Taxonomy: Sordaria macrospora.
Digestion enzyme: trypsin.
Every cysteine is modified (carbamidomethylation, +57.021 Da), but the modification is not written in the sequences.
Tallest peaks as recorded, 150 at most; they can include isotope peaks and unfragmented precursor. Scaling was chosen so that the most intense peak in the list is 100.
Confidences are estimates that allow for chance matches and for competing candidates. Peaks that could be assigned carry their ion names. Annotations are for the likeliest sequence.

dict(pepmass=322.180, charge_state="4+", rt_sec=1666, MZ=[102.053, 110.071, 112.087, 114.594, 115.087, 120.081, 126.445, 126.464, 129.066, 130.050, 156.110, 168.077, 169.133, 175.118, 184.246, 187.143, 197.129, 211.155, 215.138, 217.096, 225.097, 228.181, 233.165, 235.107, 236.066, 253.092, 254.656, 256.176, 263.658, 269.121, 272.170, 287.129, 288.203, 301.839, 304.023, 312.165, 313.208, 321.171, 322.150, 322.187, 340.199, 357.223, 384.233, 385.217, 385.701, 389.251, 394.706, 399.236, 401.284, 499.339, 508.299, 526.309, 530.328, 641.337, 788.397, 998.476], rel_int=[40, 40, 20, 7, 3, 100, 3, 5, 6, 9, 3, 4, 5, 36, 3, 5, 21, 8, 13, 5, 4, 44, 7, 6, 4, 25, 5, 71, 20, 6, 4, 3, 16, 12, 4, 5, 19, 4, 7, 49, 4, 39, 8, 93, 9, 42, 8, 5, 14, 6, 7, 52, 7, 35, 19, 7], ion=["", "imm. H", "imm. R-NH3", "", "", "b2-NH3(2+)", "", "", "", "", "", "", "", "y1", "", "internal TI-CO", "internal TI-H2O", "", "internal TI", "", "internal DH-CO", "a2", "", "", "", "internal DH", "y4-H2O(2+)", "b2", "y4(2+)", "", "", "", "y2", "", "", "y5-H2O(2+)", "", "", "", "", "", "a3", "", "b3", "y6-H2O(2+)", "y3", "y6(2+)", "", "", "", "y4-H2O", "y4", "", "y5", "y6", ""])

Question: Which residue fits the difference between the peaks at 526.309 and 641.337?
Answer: Gap: 115.028 | Match: aspartate (D) | Residue mass: 115.027

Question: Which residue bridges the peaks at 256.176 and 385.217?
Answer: The observed gap, 129.041, agrees with the residue mass of glutamate (E), 129.043.

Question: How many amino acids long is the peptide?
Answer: 10 residues long.

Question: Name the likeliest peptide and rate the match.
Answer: RVEIFDHTIR
Probability correct: 99%
Alternatives: n/a

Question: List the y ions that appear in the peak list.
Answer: y1, y2, y3, y4, y5 and y6.

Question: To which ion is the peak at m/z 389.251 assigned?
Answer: m/z 389.251, ion y3, the last 3 residues (TIR), charge 1+.

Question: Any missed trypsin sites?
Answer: 1; cleavage was missed after R1.